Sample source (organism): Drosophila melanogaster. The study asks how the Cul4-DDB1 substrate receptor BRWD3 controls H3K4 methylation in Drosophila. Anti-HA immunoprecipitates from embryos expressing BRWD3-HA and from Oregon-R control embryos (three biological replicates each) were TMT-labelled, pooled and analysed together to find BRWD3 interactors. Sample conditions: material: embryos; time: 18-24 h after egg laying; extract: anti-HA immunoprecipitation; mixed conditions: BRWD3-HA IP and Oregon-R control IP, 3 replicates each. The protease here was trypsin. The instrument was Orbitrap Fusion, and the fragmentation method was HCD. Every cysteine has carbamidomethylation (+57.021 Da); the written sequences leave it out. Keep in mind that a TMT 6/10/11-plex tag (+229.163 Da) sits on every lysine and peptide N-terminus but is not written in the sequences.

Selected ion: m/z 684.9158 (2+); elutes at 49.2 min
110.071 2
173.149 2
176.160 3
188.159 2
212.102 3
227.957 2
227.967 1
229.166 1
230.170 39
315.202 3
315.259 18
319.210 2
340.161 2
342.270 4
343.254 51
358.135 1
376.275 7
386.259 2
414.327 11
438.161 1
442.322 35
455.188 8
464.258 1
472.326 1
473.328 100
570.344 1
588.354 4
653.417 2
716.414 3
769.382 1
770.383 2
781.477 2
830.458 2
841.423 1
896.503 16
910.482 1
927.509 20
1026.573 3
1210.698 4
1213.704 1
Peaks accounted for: {"212.102": "internal-PN", "230.170": "whole tag", "315.259": "a1+", "340.161": "internal-PNQ", "343.254": "b1+", "358.135": "internal-NQD", "376.275": "y1+", "414.327": "a2+", "442.322": "b2+", "455.188": "internal-PNQD", "464.258": "y6++", "473.328": "y2+", "570.344": "y3-H2O+", "588.354": "y3+", "653.417": "b4+", "716.414": "y4+", "781.477": "b5+", "830.458": "y5+", "896.503": "b6+", "910.482": "y6-NH3+", "927.509": "y6+", "1026.573": "y7+"}
Suggested sequence: LVPNQDPK
Chance of being right: 99%
Alternative assignments: none close
Theoretical neutral mass: 1367.8178 Da | Precursor mass error: -0.6 ppm | Explained intensity: 90% | Bond coverage: 7 of 7 | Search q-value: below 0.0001 | Source protein: Carnosine dipeptidase 2, isoform A (Cndp2, Q8MT58) | Order taken from the database: none